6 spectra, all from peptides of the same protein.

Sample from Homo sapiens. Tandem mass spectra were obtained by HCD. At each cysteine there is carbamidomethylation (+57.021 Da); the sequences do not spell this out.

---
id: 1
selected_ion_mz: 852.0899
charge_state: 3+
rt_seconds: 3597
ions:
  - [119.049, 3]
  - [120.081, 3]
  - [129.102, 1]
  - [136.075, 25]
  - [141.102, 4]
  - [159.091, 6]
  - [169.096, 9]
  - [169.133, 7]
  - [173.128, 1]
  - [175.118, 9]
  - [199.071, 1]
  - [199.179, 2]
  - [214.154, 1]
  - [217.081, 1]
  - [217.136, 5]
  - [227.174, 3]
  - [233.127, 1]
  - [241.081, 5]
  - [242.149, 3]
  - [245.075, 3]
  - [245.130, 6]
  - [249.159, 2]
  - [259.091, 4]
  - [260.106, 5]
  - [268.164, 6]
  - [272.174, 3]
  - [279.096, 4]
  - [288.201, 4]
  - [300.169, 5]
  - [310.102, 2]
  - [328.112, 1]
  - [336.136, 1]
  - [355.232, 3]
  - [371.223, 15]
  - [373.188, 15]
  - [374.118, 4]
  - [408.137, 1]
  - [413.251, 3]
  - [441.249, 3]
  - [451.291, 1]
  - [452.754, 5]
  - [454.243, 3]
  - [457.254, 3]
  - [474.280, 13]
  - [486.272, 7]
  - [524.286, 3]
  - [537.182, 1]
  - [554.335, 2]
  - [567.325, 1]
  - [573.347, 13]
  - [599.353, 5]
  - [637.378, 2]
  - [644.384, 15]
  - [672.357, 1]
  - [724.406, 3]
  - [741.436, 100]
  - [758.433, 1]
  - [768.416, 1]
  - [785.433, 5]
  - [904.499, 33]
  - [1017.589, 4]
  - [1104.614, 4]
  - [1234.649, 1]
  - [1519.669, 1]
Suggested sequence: LMQILWYDEEESLYPAVWLR
Confidence in the match: 0.99
Annotated peaks: 741.436 is y6 | 904.499 is y7 | 136.075 is immonium Y | 373.188 is b3 | 644.384 is y5 | 371.223 is y6²⁺ | 474.280 is y3 | 573.347 is y4 | 169.096 is internal PA | 175.118 is y1 | 486.272 is b4 | 159.091 is immonium W | 245.130 is b2 | 268.164 is internal PAV | 599.353 is b5 | 260.106 is internal MQ | 300.169 is internal LW | 241.081 is internal EE-H2O | 217.136 is a2 | 785.433 is b6 | 452.754 is y7²⁺ | 288.201 is y2 | 141.102 is internal PA-CO | 1017.589 is y8 | 259.091 is internal EE | 279.096 is internal YD | 374.118 is internal DEE | 1104.614 is y9 | 227.174 is internal IL | 272.174 is internal LW-CO | 724.406 is y6-NH3 | 245.075 is internal DE | 457.254 is y3-NH3 | 355.232 is internal QIL | 242.149 is internal QI | 454.243 is internal PAVW | 413.251 is internal ILW | 199.179 is internal IL-CO | 408.137 is internal YDE | 567.325 is internal PAVWL | 199.071 is internal ES-H2O | 214.154 is internal QI-CO | 537.182 is internal YDEE | 1519.669 is b12-H2O | 217.081 is internal ES

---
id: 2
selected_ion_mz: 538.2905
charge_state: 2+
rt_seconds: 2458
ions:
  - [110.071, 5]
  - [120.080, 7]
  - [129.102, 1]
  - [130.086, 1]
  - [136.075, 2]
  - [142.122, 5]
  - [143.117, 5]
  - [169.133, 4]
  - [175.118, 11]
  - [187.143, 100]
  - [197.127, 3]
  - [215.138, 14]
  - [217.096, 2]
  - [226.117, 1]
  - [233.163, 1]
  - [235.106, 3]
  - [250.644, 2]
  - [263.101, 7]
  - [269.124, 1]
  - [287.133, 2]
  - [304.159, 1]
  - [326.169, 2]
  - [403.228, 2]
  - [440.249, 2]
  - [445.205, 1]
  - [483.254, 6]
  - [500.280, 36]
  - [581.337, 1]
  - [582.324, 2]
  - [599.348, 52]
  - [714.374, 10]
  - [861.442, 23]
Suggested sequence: TIFDVPVER
Confidence in the match: 0.99
Annotated peaks: 187.143 is a2 | 599.348 is y5 | 500.280 is y4 | 861.442 is y7 | 215.138 is b2 | 175.118 is y1 | 714.374 is y6 | 120.080 is immonium F | 263.101 is internal FD | 483.254 is y4-NH3 | 197.127 is b2-H2O | 235.106 is internal FD-CO | 326.169 is internal PVE | 582.324 is y5-NH3 | 287.133 is y2-NH3 | 250.644 is y4²⁺ | 403.228 is y3 | 581.337 is y5-H2O | 304.159 is y2

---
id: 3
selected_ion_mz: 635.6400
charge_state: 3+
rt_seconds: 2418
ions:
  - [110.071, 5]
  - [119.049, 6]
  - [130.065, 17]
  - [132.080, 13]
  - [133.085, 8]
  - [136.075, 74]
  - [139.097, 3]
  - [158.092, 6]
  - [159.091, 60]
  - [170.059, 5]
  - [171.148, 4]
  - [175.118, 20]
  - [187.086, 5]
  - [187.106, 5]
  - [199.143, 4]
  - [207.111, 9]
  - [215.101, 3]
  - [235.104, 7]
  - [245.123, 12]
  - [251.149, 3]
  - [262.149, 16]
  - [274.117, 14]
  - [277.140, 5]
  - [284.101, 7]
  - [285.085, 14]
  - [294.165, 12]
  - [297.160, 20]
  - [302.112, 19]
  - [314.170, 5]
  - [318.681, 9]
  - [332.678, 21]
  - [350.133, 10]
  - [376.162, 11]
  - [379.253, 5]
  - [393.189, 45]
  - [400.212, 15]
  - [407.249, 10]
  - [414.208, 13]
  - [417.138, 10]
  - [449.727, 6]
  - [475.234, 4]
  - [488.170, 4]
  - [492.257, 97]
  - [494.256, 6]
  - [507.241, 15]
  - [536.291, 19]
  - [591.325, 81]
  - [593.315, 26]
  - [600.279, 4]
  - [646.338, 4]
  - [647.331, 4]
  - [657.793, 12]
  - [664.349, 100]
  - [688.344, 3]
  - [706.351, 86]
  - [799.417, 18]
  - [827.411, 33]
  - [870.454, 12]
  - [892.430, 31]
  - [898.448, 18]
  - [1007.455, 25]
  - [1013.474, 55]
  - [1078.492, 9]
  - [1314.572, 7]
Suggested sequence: RHLEGAYADWDVVMSR
Confidence in the match: 0.99
Annotated peaks: 664.349 is b6 | 492.257 is y4 | 706.351 is y6 | 591.325 is y5 | 136.075 is immonium Y | 159.091 is immonium W | 1013.474 is b9 | 393.189 is y3 | 827.411 is b7 | 892.430 is y7 | 593.315 is b5 | 1007.455 is y8 | 332.678 is b6²⁺ | 175.118 is y1 | 297.160 is b5²⁺ | 536.291 is b4 | 302.112 is internal DW | 898.448 is b8 | 799.417 is a7 | 262.149 is y2 | 507.241 is b9²⁺ | 274.117 is internal DW-CO | 414.208 is b7²⁺ | 870.454 is a8 | 657.793 is b11²⁺ | 294.165 is b2 | 245.123 is y2-NH3 | 376.162 is y3-NH3 | 350.133 is internal YAD | 407.249 is b3 | 417.138 is internal DWD | 1078.492 is y9 | 207.111 is internal AY-CO | 1314.572 is b11 | 235.104 is internal AY | 449.727 is b8²⁺ | 158.092 is y1-NH3 | 110.071 is immonium H | 277.140 is b2-NH3 | 314.170 is internal DVV | 379.253 is a3 | 187.106 is internal DV-CO | 475.234 is y4-NH3 | 600.279 is b10²⁺ | 171.148 is internal VV-CO | 199.143 is internal VV | 646.338 is b6-H2O | 215.101 is internal DV | 688.344 is y6-H2O | 251.149 is internal HL

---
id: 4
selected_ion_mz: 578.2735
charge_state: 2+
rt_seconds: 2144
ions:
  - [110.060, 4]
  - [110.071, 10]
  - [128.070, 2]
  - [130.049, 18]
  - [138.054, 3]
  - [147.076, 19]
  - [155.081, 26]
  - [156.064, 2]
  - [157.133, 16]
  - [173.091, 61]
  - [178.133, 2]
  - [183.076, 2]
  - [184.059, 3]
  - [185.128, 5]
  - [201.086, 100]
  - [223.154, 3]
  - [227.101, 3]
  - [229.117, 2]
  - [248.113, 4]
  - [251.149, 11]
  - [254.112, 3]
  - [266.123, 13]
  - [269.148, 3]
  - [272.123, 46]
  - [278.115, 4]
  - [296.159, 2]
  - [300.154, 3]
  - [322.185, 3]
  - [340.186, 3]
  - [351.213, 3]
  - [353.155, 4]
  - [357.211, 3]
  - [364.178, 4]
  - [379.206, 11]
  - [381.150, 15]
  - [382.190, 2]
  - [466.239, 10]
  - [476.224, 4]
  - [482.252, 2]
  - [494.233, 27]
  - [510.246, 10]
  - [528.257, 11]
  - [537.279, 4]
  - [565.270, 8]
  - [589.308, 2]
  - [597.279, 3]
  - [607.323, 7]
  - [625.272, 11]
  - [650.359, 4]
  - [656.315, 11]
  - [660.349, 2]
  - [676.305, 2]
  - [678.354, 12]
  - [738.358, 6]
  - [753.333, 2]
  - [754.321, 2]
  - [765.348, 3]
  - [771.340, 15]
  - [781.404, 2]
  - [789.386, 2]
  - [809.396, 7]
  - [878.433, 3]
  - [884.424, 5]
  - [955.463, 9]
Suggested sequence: AEALDGAHLMQ
Confidence in the match: 0.99
Annotated peaks: 201.086 is b2 | 173.091 is a2 | 272.123 is b3 | 147.076 is y1 | 130.049 is y1-NH3 | 157.133 is internal AL-CO | 381.150 is internal DGAH | 771.340 is y7 | 266.123 is internal GAH | 528.257 is y4 | 656.315 is y6 | 251.149 is internal HL | 379.206 is internal GAHL | 110.071 is immonium H | 510.246 is y4-H2O | 955.463 is y9 | 884.424 is y8 | 185.128 is internal AL | 278.115 is y2 | 223.154 is internal HL-CO | 878.433 is b9 | 254.112 is b3-H2O | 322.185 is internal AHL | 300.154 is y5²⁺ | 765.348 is b8 | 183.076 is b2-H2O | 754.321 is y7-NH3 | 753.333 is y7-H2O | 229.117 is internal LD | 382.190 is internal HLM

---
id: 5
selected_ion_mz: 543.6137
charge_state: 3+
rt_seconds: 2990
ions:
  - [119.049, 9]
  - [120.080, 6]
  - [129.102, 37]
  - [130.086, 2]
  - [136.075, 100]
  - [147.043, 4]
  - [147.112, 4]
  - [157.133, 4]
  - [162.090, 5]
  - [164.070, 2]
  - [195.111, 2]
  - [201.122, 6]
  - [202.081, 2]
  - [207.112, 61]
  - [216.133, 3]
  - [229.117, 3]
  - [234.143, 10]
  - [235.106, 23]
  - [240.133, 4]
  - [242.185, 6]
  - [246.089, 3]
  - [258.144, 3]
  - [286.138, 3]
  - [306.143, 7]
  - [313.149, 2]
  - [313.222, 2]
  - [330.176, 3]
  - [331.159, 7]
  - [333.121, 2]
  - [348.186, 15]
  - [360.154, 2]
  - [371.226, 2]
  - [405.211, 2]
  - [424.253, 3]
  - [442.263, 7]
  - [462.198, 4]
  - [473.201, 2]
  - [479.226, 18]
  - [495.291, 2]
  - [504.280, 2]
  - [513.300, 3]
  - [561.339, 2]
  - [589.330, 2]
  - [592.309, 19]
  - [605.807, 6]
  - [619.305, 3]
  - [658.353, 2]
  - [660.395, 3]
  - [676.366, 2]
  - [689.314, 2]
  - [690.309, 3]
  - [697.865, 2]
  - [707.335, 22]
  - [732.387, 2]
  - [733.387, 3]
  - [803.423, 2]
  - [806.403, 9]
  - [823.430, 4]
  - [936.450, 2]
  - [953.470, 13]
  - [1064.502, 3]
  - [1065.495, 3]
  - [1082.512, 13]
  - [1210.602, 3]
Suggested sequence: YAALKEFVDLMNSK
Confidence in the match: 0.99
Annotated peaks: 136.075 is immonium Y | 207.112 is a2 | 129.102 is y1-H2O | 235.106 is b2 | 707.335 is y6 | 592.309 is y5 | 479.226 is y4 | 348.186 is y3 | 953.470 is y8 | 1082.512 is y9 | 234.143 is y2 | 806.403 is y7 | 331.159 is y3-NH3 | 442.263 is internal ALKE | 306.143 is b3 | 605.807 is y10²⁺ | 242.185 is internal LK | 201.122 is internal DL-CO | 120.080 is immonium F | 240.133 is internal KE-H2O | 147.112 is y1 | 462.198 is y4-NH3 | 823.430 is b7 | 1065.495 is y9-NH3 | 1064.502 is y9-H2O | 216.133 is y2-H2O | 733.387 is y13²⁺ | 246.089 is internal MN | 690.309 is y6-NH3 | 229.117 is internal DL | 330.176 is y3-H2O | 1210.602 is y10 | 258.144 is internal KE | 130.086 is y1-NH3 | 504.280 is internal KEFV | 405.211 is internal KEF | 676.366 is b6 | 333.121 is internal MNS | 202.081 is internal NS | 658.353 is b6-H2O | 360.154 is internal DLM | 313.222 is internal ALK | 371.226 is internal LKE | 936.450 is y8-NH3 | 697.865 is y12²⁺

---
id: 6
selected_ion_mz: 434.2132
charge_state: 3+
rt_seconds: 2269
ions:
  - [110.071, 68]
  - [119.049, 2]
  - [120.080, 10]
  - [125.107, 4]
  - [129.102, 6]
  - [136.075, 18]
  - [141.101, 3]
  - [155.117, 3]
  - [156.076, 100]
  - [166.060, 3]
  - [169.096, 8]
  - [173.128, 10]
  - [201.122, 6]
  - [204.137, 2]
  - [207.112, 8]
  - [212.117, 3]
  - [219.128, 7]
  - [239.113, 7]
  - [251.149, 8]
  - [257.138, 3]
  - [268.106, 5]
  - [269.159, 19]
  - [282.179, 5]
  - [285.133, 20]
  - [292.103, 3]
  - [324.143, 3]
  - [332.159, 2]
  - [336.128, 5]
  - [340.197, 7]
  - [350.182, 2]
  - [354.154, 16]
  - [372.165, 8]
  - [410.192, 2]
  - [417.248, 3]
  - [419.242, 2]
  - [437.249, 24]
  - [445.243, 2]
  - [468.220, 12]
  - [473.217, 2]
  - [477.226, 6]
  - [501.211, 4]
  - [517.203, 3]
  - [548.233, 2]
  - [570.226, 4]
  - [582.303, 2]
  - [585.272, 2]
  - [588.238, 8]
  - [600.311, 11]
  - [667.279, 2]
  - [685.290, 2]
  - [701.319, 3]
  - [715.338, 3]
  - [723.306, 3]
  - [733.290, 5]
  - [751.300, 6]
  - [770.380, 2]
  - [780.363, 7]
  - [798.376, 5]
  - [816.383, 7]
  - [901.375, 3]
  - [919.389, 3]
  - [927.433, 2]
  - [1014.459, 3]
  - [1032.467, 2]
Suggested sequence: LSFHTDYPALH
Confidence in the match: 0.99
Annotated peaks: 156.076 is y1 | 110.071 is immonium H | 437.249 is y4 | 285.133 is internal FH | 269.159 is y2 | 136.075 is immonium Y | 354.154 is internal SFH-H2O | 468.220 is y8-H2O²⁺ | 600.311 is y5 | 120.080 is immonium F | 173.128 is a2 | 169.096 is internal PA | 372.165 is internal SFH | 251.149 is y2-H2O | 340.197 is y3 | 816.383 is y7 | 219.128 is y4²⁺ | 239.113 is internal HT | 201.122 is b2 | 477.226 is y8²⁺ | 282.179 is internal PAL | 798.376 is y7-H2O | 701.319 is b6 | 257.138 is internal FH-CO | 141.101 is internal PA-CO | 517.203 is internal HTDY | 715.338 is y6 | 1014.459 is b9-H2O | 445.243 is internal YPAL | 332.159 is internal YPA | 585.272 is y10-H2O²⁺ | 1032.467 is b9

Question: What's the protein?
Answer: Gamma-butyrobetaine dioxygenase (BBOX1, O75936).

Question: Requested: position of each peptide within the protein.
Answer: AEALDGAHLMQ (8-18), LMQILWYDEEESLYPAVWLR (16-35), LSFHTDYPALH (199-209), TIFDVPVER (298-306), YAALKEFVDLMNSK (311-324), RHLEGAYADWDVVMSR (360-375).

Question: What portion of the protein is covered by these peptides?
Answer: The covered part amounts to 78 of 387 residues (20%).